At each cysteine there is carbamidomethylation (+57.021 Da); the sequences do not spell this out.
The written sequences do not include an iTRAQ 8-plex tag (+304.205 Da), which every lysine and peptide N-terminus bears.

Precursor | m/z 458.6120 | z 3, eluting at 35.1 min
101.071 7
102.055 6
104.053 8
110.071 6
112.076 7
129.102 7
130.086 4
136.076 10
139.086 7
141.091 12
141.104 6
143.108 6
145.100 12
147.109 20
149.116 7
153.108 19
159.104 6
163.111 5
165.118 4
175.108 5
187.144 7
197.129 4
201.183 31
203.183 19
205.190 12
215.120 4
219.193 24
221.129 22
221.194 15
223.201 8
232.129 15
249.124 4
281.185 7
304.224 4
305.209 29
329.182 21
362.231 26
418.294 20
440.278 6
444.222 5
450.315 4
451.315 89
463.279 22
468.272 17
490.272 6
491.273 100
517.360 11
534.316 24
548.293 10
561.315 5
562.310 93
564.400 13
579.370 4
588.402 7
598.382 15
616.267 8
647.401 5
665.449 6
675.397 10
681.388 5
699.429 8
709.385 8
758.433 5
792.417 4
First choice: GEAITFK
Probability correct: 0.70
Next best: GEAFTLK (0.30)
Different peptides fit this precursor.
Neutral mass: 1372.814 Da
Peak labels (first sequence): 102.055 is immonium E, 305.209 is intact tag, 362.231 is b1, 451.315 is y1, 463.279 is a2, 491.273 is b2, 534.316 is a3, 562.310 is b3, 598.382 is y2, 647.401 is a4, 675.397 is b4, 699.429 is y3, 758.433 is b5-H2O

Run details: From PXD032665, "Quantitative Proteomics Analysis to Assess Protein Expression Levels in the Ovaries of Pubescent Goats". The material is from Capra hircus. Sample details: strain: Anhui white goat; material: ovary; itraq mix: prepubertal and pubertal ovaries. The digesting enzyme was trypsin. Acquisition instrument: Q Exactive HF.